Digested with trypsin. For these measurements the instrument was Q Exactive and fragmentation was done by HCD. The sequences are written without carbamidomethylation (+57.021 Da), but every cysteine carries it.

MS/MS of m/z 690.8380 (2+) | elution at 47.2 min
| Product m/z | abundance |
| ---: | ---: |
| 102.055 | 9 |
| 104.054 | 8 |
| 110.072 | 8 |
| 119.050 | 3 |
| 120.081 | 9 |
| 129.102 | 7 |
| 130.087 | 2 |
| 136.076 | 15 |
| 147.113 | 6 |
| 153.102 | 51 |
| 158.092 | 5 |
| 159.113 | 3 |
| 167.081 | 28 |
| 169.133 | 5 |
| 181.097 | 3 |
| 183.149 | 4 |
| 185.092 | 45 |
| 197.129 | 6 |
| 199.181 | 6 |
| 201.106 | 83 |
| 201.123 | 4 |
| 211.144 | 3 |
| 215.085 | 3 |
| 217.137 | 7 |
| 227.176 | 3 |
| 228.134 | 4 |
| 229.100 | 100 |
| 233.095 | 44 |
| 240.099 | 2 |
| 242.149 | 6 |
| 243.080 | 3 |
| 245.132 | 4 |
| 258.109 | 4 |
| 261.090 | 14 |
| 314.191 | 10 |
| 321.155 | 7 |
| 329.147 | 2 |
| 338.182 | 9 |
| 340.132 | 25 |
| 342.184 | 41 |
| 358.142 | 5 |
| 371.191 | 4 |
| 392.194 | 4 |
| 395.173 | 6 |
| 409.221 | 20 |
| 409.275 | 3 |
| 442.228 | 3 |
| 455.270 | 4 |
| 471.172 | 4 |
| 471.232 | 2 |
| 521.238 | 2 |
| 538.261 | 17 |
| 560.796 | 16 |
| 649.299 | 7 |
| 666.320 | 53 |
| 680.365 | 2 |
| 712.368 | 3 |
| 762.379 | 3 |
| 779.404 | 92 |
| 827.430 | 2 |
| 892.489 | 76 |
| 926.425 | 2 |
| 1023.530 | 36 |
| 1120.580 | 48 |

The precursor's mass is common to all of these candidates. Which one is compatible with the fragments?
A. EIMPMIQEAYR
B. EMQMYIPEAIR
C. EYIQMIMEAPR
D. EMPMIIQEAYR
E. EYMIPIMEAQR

Answer: D
The counts of b and y ions that match are 6 for A, 3 for B, 0 for C, 11 for D and 0 for E.

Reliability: 0.99
Fragment assignments: 338.182 (y2+), 409.221 (y3+), 538.261 (y4+), 666.320 (y5+), 779.404 (y6+), 892.489 (y7+), 1023.530 (y8+), 1120.580 (y9+), 560.796 (y9++), 261.090 (b2+), 358.142 (b3+), 158.092 (y1-NH3+), 321.155 (y2-NH3+), 392.194 (y3-NH3+), 521.238 (y4-NH3+), 649.299 (y5-NH3+), 762.379 (y6-NH3+), 243.080 (b2-H2O+), 340.132 (b3-H2O+), 471.172 (b4-H2O+), 102.055 (a1+), 233.095 (a2+), 199.181 (int. II-CO), 201.106 (int. MP-CO), 217.137 (int. MI-CO), 227.176 (int. II), 229.100 (int. MP), 240.099 (int. QE-H2O), 242.149 (int. IQ), 245.132 (int. MI), 258.109 (int. QE), 329.147 (int. QEA), 342.184 (int. PMI), 371.191 (int. IQE), 442.228 (int. IQEA), 455.270 (int. PMII), 712.368 (int. PMIIQE), 104.054 (immonium M), 136.076 (immonium Y)